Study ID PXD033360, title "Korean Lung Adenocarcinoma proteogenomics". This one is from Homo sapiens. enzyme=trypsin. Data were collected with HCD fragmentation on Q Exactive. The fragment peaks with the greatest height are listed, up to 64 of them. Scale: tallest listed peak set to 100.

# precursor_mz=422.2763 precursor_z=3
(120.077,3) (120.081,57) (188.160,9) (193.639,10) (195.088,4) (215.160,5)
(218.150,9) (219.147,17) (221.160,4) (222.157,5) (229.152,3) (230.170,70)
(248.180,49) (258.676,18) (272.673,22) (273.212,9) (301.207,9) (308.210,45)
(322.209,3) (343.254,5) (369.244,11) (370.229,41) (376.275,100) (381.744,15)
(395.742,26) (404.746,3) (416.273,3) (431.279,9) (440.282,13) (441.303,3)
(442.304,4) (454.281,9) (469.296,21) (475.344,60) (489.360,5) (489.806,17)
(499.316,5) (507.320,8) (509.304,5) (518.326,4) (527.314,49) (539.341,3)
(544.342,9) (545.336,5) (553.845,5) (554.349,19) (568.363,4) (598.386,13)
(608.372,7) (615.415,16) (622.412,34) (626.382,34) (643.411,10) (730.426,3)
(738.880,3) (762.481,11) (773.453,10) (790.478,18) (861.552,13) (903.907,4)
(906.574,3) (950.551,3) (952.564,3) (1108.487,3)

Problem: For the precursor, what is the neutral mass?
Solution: 1263.807 Da, calculated as (m/z − 1.00728) × 3.

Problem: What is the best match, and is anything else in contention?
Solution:
1. [+229.1629]-RASVFVK[+229.1629] (high)

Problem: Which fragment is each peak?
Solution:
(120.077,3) [?] (120.081,57) [Imm-F] (188.160,9) [?] (193.639,10) [b1^2+] (195.088,4) [?] (215.160,5) [?]
(218.150,9) [?] (219.147,17) [?] (221.160,4) [?] (222.157,5) [?] (229.152,3) [?] (230.170,70) [whole tag]
(248.180,49) [?] (258.676,18) [?] (272.673,22) [b3^2+] (273.212,9) [?] (301.207,9) [?] (308.210,45) [?]
(322.209,3) [b4^2+] (343.254,5) [?] (369.244,11) [?] (370.229,41) [?] (376.275,100) [y1] (381.744,15) [?]
(395.742,26) [b5^2+] (404.746,3) [?] (416.273,3) [prec-18^3+] (431.279,9) [y6-18^2+] (440.282,13) [y6^2+] (441.303,3) [?]
(442.304,4) [?] (454.281,9) [?] (469.296,21) [?] (475.344,60) [y2] (489.360,5) [?] (489.806,17) [?]
(499.316,5) [?] (507.320,8) [?] (509.304,5) [?] (518.326,4) [?] (527.314,49) [b3-17] (539.341,3) [?]
(544.342,9) [b3] (545.336,5) [?] (553.845,5) [?] (554.349,19) [?] (568.363,4) [?] (598.386,13) [?]
(608.372,7) [?] (615.415,16) [a4] (622.412,34) [y3] (626.382,34) [b4-17] (643.411,10) [b4] (730.426,3) [?]
(738.880,3) [?] (762.481,11) [a5] (773.453,10) [b5-17] (790.478,18) [b5] (861.552,13) [?] (903.907,4) [?]
(906.574,3) [?] (950.551,3) [?] (952.564,3) [?] (1108.487,3) [?]

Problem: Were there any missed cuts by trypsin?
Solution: 1 skipped, after R1.

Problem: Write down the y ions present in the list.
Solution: y1, y2, y3 and y6.

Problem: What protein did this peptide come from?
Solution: Putative protein FAM10A4 (ST13P4, Q8IZP2), residues 150 to 156; the same sequence is also encoded elsewhere (other genes: 2).